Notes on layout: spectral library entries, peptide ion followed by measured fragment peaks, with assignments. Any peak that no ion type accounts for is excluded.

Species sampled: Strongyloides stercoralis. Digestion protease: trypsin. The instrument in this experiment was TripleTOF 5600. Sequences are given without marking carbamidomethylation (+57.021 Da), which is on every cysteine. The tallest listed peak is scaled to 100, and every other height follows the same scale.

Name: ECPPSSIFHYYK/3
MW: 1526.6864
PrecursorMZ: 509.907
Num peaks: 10
262.083 6 a2
272.074 18 b2-H2O
290.082 11 b2
310.179 8 y2
571.278 8 y9²⁺
757.376 9 y5
957.480 7 y7
1044.508 11 y8
1141.588 11 y9
1238.627 100 y10
Confidence: firm, 99%

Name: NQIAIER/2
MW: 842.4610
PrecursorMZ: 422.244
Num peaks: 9
175.120 11 y1
226.085 12 b2-NH3
243.110 27 b2
304.162 8 y2
356.191 11 b3
356.214 14 y6-H2O²⁺
417.244 19 y3
488.280 100 y4
601.365 94 y5
Confidence: good, 90%

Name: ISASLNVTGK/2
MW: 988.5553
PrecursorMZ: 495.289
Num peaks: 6
305.186 17 y3
518.301 20 y5
631.384 25 y6
718.420 32 y7
789.458 100 y8
876.498 80 y9
Confidence: firm, 99%

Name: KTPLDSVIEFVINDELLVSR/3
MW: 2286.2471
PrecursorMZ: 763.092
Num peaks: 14
120.079 42 immonium F
262.152 50 y2
474.299 35 y4
587.391 40 y5
716.432 31 y6
831.460 39 y7
854.501 22 b8
945.502 100 y8
983.552 27 b9
1058.579 75 y9
1130.614 89 b10
1211.675 20 b11-H2O
1229.682 85 b11
1304.725 25 y11
Confidence: firm, 99%